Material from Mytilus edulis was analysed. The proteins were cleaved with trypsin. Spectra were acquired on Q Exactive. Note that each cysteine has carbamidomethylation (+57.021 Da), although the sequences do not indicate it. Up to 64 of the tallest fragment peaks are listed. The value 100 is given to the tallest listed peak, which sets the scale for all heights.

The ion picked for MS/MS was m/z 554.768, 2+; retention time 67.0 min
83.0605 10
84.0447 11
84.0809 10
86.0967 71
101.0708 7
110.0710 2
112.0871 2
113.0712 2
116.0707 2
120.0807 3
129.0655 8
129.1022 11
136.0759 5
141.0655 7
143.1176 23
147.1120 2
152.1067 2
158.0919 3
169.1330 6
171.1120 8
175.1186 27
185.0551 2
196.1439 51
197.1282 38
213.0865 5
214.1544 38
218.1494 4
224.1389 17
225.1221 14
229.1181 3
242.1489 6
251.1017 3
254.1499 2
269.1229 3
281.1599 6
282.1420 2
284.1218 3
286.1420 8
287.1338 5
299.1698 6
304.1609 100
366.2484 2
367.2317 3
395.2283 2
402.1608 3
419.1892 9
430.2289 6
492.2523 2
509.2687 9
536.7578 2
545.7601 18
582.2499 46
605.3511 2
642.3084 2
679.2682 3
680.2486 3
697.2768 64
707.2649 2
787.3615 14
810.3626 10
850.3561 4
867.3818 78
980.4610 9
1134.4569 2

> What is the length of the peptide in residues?
Peptide length = 9 residues.

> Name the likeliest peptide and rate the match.
1. QLGLDYDER (secure, 99%)

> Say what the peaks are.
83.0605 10 none
84.0447 11 immonium E-H2O
84.0809 10 none
86.0967 71 immonium L/I
101.0708 7 a1
110.0710 2 none
112.0871 2 immonium R-NH3
113.0712 2 none
116.0707 2 none
120.0807 3 none
129.0655 8 none
129.1022 11 none
136.0759 5 immonium Y
141.0655 7 none
143.1176 23 LG-CO internal
147.1120 2 none
152.1067 2 none
158.0919 3 y1-NH3
169.1330 6 none
171.1120 8 LG internal
175.1186 27 y1
185.0551 2 none
196.1439 51 none
197.1282 38 none
213.0865 5 none
214.1544 38 a2
218.1494 4 none
224.1389 17 b2-H2O
225.1221 14 b2-NH3
229.1181 3 LD internal
242.1489 6 b2
251.1017 3 none
254.1499 2 none
269.1229 3 none
281.1599 6 b3-H2O
282.1420 2 b3-NH3
284.1218 3 none
286.1420 8 none
287.1338 5 y2-NH3
299.1698 6 b3
304.1609 100 y2
366.2484 2 none
367.2317 3 none
395.2283 2 b4-NH3
402.1608 3 y3-NH3
419.1892 9 y3
430.2289 6 none
492.2523 2 none
509.2687 9 b5-H2O
536.7578 2 none
545.7601 18 precursor-H2O^2+
582.2499 46 y4
605.3511 2 none
642.3084 2 none
679.2682 3 y5-H2O
680.2486 3 y5-NH3
697.2768 64 y5
707.2649 2 none
787.3615 14 b7-H2O
810.3626 10 y6
850.3561 4 y7-NH3
867.3818 78 y7
980.4610 9 y8
1134.4569 2 none